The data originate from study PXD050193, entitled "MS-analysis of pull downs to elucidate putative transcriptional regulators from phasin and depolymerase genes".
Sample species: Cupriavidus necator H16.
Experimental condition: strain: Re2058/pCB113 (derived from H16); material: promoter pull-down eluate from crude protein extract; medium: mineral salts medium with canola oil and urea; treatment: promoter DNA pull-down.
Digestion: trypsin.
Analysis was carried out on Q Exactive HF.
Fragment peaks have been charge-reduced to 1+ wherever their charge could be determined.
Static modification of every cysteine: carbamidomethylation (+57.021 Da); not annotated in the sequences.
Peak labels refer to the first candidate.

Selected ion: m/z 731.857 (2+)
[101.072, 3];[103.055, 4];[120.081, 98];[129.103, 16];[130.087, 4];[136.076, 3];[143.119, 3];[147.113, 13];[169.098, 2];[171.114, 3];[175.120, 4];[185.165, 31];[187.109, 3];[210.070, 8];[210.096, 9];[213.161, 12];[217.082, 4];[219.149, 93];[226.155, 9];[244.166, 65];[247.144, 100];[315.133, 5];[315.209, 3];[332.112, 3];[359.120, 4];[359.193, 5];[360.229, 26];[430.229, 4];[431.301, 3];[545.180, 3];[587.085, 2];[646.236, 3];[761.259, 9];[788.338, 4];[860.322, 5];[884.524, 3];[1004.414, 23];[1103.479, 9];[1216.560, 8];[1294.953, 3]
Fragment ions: 147.113 y1 +K, 244.166 y2 +P, 359.193 y3 +D, 430.229 y4 +A, 788.338 y7 +DDQ, 1004.414 y9 +SE, 1103.479 y10 +V, 1216.560 y11 +L, 247.144 b2 +FV, 360.229 b3 +L, 129.103 y1-H2O, 130.087 y1-NH3, 226.155 y2-H2O, 219.149 a2, 169.098 internal VS-H2O, 185.165 internal VL-CO, 187.109 internal VS, 213.161 internal VL, 217.082 internal SE, 359.120 internal DDQ, 101.072 immonium Q, 120.081 immonium F
Top hit: FVLVSEDDQADPK
Confidence: 0.99
PTMs: none
Matched intensity: 88%
Backbone bonds with an ion: 8 of 12
Taxon: Cupriavidus necator
Precursor neutral mass: 1461.699 Da
Residues the ladder does not order: F1-V2, S5-E6, D7-Q9